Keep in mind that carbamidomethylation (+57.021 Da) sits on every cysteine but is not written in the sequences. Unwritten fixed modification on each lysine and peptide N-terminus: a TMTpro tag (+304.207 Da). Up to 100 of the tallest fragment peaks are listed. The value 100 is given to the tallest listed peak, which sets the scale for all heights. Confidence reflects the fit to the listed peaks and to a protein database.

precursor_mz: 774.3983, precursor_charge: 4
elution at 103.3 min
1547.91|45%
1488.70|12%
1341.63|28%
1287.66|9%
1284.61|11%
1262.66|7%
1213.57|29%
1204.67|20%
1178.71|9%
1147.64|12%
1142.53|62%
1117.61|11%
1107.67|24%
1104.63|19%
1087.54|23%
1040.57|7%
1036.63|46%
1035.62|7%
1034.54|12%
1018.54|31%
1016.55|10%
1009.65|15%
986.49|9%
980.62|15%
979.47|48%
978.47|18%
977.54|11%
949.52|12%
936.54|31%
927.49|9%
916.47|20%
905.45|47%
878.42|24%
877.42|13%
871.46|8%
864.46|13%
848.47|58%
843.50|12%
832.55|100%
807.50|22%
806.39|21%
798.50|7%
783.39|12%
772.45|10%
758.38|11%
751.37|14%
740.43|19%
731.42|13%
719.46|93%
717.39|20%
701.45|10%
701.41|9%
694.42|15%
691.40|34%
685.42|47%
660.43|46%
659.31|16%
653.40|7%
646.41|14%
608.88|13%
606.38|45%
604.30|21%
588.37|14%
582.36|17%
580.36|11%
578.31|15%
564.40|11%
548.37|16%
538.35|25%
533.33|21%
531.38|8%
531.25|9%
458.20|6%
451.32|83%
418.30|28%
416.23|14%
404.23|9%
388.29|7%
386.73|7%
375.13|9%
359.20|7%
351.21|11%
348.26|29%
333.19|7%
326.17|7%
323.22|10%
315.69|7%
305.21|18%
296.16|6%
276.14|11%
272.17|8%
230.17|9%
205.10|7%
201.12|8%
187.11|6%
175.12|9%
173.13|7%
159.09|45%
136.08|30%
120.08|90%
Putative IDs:
1) DLLSDWLDSTGGSEVTDNSIFSK | 0.90
Calculated monoisotopic mass: 3093.5639 Da; Error: +0.1 ppm; Matched intensity: 21%; Cleavages seen: 10 of 22; Observed mass: 3093.564 Da; Residues whose order the peaks leave open: D1-L2, S4-D5, S9-S19
Labelled peaks: {"y1+": 451.32, "y2+": 538.35, "y3+": 685.42, "y4+": 798.50, "b2+": 533.33, "b3+": 646.41, "b5+": 848.47, "b6+": 1034.54, "b7+": 1147.64, "b8+": 1262.66, "immonium F": 120.08, "immonium W": 159.09, "intact tag": 305.21}
Further peaks fit a co-eluting peptide: ISTILFGAAYTCLEAATGR (3+, m/z 773.75): y1+ 175.12, y3+ 333.19, y4+ 404.23, y6+ 604.30, b3+ 606.38, y7+ 717.39, b4+ 719.46, b5+ 832.55, y8+ 877.42, y9+ 978.47, b7+ 1036.63, b8+ 1107.67, b9+ 1178.71

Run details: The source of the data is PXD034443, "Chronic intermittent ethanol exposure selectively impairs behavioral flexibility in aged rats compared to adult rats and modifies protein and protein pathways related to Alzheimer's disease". The sample material stems from Rattus norvegicus. Conditions of this sample: material: hippocampus; time: aged (70 weeks old at start); tmt mix: ethanol gavage and water gavage rats; fraction: 3. Proteins were cut into peptides with trypsin. Data acquired on Q Exactive HF.